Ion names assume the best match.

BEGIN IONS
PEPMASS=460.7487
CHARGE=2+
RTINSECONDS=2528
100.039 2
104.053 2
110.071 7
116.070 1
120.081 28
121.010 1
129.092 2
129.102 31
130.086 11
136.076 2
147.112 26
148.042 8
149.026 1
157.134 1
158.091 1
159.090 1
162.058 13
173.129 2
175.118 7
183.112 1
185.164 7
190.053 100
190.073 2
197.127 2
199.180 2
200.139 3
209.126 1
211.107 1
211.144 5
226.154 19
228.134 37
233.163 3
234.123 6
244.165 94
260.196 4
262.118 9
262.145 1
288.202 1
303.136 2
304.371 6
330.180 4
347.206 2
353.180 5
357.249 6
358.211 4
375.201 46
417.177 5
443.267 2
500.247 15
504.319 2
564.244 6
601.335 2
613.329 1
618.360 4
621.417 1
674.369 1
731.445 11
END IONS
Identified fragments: 104.053 -> immonium M | 120.081 -> immonium F | 129.102 -> y1-H2O | 130.086 -> y1-NH3 | 147.112 -> y1 | 162.058 -> a1 | 190.053 -> b1 | 200.139 -> internal IN-CO | 211.144 -> internal IP | 226.154 -> y2-H2O | 228.134 -> internal IN | 234.123 -> internal NF-CO | 244.165 -> y2 | 262.118 -> internal NF | 303.136 -> b2 | 353.180 -> b3-CH4SO | 357.249 -> y3 | 358.211 -> internal FIP | 375.201 -> internal INF | 417.177 -> b3 | 500.247 -> b4-CH4SO | 504.319 -> y4 | 564.244 -> b4 | 601.335 -> y5-NH3 | 613.329 -> b5-CH4SO | 618.360 -> y5 | 731.445 -> y6
Possible sequences: {"[Acetyl]-M[Oxidation]INFIPK": "firm"}
Chemical formula: C43H69N9O11S
Calculated monoisotopic mass: 919.4837 Da
Share of listed intensity explained: 86%
Cleavages seen: 6 of 6
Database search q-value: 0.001

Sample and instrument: The sample comes from Prorocentrum donghaiense. Conditions of this sample: material: cells (field phytoplankton); setting: coastal sea, dinoflagellate bloom area; extract: tryptic peptides, high-pH reversed-phase fraction. enzyme=trypsin. Spectra were recorded on Q Exactive HF using HCD fragmentation.